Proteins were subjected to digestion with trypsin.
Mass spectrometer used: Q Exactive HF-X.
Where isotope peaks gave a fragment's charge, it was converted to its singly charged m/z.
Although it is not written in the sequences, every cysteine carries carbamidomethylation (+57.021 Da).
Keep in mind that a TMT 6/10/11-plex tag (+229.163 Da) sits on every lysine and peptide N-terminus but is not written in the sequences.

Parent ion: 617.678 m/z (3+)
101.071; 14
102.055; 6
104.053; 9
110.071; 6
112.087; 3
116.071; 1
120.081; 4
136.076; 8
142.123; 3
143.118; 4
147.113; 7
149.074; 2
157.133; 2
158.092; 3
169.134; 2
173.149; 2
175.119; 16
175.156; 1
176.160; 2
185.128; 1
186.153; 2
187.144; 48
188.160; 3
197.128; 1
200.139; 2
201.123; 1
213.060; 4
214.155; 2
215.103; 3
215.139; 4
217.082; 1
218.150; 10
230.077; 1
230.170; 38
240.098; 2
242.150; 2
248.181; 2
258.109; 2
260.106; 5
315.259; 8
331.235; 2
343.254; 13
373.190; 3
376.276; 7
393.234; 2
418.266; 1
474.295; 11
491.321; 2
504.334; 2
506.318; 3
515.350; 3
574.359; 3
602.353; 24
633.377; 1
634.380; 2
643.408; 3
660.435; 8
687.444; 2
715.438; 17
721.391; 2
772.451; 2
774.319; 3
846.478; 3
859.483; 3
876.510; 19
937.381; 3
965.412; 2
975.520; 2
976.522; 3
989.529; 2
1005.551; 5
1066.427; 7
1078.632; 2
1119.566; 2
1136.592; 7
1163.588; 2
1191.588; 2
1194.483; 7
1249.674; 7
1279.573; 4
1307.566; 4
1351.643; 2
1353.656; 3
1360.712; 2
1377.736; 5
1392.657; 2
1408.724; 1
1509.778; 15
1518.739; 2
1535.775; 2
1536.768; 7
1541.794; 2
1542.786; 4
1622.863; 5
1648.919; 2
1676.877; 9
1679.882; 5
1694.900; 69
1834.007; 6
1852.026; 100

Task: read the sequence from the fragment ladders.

The uncharged mass of the precursor at m/z 617.678 (3+) is 1850.012 Da.

Series: y; read from: C-terminus; start: water plus a proton (19.018):
y1 175.119: +156.101 = R
y3 660.435: +485.316 = perhaps K(+229.16) + Q (order unknown)
y5 876.510: +216.075 = perhaps D + T, or E + S (order unknown)
y6 1005.551: +129.041 = E
y7 1136.592: +131.041 = M
y8 1249.674: +113.082 = L/I
y9 1377.736: +128.062 = Q
Subtract the last y ion from the whole peptide (MH+): 473.28 = perhaps F + P, or L/I + M, after taking off the terminal +229.16 (order unknown)

Stepping through the b ions from the N-terminus, beginning from a proton (1.007):
b1 343.254: +342.247 = L/I with the terminal +229.16
b2 474.295: +131.041 = M
b3 602.353: +128.058 = Q
b4 715.438: +113.085 = L/I
b5 846.478: +131.040 = M
b6 975.520: +129.042 = E
b8 1191.588: +216.068 = perhaps D + T, or E + S (order unknown)
Gap between the last b ion and the whole peptide (MH+, less water): 641.42 = residues not identified by this step

The steps fix LMQLME<216.068><485.316>R, where a mass stands for residues that they leave open. I and L are not distinguished.

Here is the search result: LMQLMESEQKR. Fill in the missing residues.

SE accounts for the 216.068 gap (calc. 216.075).
QK[TMT6plex] accounts for the 485.316 gap (calc. 485.316).
Its calculated mass is 1850.016 Da, and the precursor gives 1850.012.

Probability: 0.99
Peak labels: {"Q immonium": 101.071, "E immonium": 102.055, "M immonium": 104.053, "R-NH3 immonium": 112.087, "y1-NH3": 158.092, "y1": 175.119, "intact tag": 230.170, "a1": 315.259, "b1": 343.254, "internal MQL": 373.190, "b2": 474.295, "y2-NH3": 515.350, "a3": 574.359, "b3": 602.353, "y3-NH3": 643.408, "y3": 660.435, "a4": 687.444, "b4": 715.438, "y4-NH3": 772.451, "b5": 846.478, "y5-NH3": 859.483, "y5": 876.510, "b6": 975.520, "y6": 1005.551, "y7-NH3": 1119.566, "y7": 1136.592, "b8": 1191.588, "y8": 1249.674, "y9-NH3": 1360.712, "y9": 1377.736}